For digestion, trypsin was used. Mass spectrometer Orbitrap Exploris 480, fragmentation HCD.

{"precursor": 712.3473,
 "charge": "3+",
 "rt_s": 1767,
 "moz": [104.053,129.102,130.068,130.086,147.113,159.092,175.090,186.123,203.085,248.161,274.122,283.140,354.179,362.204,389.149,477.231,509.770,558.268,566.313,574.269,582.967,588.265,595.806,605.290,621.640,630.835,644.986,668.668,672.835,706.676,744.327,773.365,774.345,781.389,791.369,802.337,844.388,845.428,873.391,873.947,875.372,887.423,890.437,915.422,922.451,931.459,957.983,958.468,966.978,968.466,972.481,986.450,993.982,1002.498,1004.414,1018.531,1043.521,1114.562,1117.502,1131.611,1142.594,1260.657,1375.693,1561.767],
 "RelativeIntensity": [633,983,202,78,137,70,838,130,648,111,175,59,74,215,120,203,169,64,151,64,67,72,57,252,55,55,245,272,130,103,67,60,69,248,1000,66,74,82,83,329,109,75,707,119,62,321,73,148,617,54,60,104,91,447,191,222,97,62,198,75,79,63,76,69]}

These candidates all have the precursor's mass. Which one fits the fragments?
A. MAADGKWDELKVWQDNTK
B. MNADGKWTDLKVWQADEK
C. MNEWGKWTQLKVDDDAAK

MAADGKWDELKVWQDNTK, option A. Matches among the b and y ions: 30 for A, 3 for B and 2 for C.

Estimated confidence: very strong, 99%
Labelled peaks: 104.053 imm(M), 129.102 y1-H2O, 130.086 y1-NH3, 147.113 y1, 159.092 imm(W), 175.090 a2, 186.123 GK internal, 203.085 b2, 248.161 y2, 274.122 b3, 362.204 y3, 389.149 b4, 477.231 y4, 509.770 y8++, 566.313 y9++, 574.269 b6, 588.265 y5-NH3, 605.290 y5, 630.835 y10++, 644.986 y16+++, 668.668 y17+++, 672.835 b12++, 706.676 precursor-NH3+++, 773.365 y6-H2O, 774.345 y6-NH3, 781.389 y12++, 791.369 y6, 845.428 y13++, 873.947 y14++, 875.372 b8, 887.423 b15++, 890.437 y7, 922.451 y15-H2O++, 931.459 y15++, 958.468 y16-NH3++, 966.978 y16++, 986.450 b17-NH3++, 993.982 y17-NH3++, 1002.498 y17++, 1004.414 b9, 1018.531 y8, 1117.502 b10, 1131.611 y9, 1260.657 y10, 1375.693 y11, 1561.767 y12